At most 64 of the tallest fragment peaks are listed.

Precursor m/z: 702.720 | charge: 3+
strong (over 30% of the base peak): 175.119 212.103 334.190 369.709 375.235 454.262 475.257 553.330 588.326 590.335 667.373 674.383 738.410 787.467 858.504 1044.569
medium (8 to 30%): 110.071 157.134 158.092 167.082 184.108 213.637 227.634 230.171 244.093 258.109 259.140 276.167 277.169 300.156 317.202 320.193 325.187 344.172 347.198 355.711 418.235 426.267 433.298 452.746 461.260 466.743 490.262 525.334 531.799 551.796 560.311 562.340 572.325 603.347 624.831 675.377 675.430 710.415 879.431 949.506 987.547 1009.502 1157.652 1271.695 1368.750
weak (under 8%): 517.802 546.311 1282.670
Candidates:
- (tmt)-SHVNAPNLGEAIAIDVTR [0.99]
Modifications: a TMT 6/10/11-plex tag on the N-terminus
Calculated monoisotopic mass: 2105.1432 Da
Bonds covered: 17 of 17
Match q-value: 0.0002
Source protein: SAM-dependent methyltransferase (Synpcc7942_2435, Q31KF4)
Species: Synechococcus elongatus
Neutral mass: 2105.138 Da
Fragment ions: y1 (175.119) | y2 (276.167) | y3 (375.235) | y4 (490.262) | y5 (603.347) | y6 (674.383) | y7 (787.467) | y8 (858.504) | y9 (987.547) | y10 (1044.569) | y11 (1157.652) | y12 (1271.695) | y13 (1368.750) | b1 (317.202) | b2 (454.262) | b2++ (227.634) | b3 (553.330) | b3++ (277.169) | b4 (667.373) | b4++ (334.190) | b5 (738.410) | b5++ (369.709) | b6++ (418.235) | b7 (949.506) | b7++ (475.257) | b8++ (531.799) | b9++ (560.311) | b10++ (624.831) | y1-NH3 (158.092) | y2-NH3 (259.140) | b4-H2O++ (325.187) | b7-NH3++ (466.743) | b9-NH3++ (551.796) | a2 (426.267) | a3 (525.334) | a5 (710.415) | int(PN-CO) (184.108) | int(PN) (212.103) | int(GEA) (258.109) | int(LGE) (300.156) | imm H (110.071) | intact tag (230.171) | y6 iso1 (675.377)

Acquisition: Taxon: Synechococcus elongatus PCC 7942 = FACHB-805. Experimental condition: strain: PCC 7942; time: dawn; extract: soluble supernatant fraction. The digest was prepared with trypsin. Fragment spectra were generated by HCD and measured on Orbitrap Fusion Lumos.